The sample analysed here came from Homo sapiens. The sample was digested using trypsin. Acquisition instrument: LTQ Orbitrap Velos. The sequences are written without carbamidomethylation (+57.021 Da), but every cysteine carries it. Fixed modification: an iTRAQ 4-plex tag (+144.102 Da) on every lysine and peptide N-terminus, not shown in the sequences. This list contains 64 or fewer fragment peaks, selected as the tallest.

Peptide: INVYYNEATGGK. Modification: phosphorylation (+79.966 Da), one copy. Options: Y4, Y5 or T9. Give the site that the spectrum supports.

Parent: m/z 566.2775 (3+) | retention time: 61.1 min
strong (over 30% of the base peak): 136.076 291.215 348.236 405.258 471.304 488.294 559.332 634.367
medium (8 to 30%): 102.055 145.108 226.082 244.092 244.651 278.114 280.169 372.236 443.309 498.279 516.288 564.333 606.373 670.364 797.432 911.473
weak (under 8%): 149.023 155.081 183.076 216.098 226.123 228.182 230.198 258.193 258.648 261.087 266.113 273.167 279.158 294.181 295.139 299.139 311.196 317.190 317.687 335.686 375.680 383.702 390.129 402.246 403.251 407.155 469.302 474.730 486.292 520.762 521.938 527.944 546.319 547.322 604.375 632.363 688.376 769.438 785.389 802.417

Fits T9, not Y5: b5 at 797.432 and b6 at 911.473. b4 at 634.367, b5 at 797.432 and b6 at 911.473 will fit T9 but will not fit Y4. Assigned site T9: INVYYNEAT[Phospho]GGK.

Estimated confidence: 0.99
Annotation: y1 291.22 | y2 348.24 | y3 405.26 | b1 258.19 | b2 372.24 | b3 471.30 | b4 634.37 | b5 797.43 | b6 911.47 | y4-H3PO4 488.29 | y4-H3PO4++ 244.65 | y5-H3PO4 559.33 | y5-H3PO4++ 280.17 | y6-H3PO4 688.38 | y7-H3PO4 802.42 | a1 230.20 | a3 443.31 | a4 606.37 | a5 769.44 | internal NE-CO 216.10 | internal NE-H2O 226.08 | internal NE 244.09 | internal YN 278.11 | internal YNE 407.16 | immonium E 102.06 | immonium Y 136.08 | whole tag 145.11